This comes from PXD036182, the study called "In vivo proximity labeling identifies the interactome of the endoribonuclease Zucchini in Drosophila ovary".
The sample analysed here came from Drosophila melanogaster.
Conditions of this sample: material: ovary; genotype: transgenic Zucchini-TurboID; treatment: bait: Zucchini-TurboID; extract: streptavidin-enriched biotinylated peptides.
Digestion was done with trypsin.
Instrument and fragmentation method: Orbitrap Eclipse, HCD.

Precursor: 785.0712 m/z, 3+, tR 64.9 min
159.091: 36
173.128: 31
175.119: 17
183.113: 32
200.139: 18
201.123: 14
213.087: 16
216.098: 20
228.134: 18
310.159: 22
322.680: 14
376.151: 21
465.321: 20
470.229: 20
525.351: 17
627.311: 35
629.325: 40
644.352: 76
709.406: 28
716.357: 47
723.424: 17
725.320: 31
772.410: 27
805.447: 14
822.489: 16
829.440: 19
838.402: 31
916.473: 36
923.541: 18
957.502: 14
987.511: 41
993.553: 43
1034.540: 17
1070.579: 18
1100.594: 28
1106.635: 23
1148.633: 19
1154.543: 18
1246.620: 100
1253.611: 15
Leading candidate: H(cam)MVNWITTNVLASISPQQEK
Confidence in the match: low, 40%
Alternatives: (cam)-HMVNWITTNVLASISPQQEK (very low, 20%); HM(cam)VNWITTNVLASISPQQEK (very low, 10%)
Observed mass: 2352.192 Da
Matched peaks (top candidate):
ion	m/z
y6	716.357
y9	987.511
y5	629.325
y8	916.473
imm. W	159.091
b10^2	627.311
b5	725.320
b6	838.402
y10	1100.594
b7^2	470.229
y7	829.440
b9	1154.543
b10	1253.611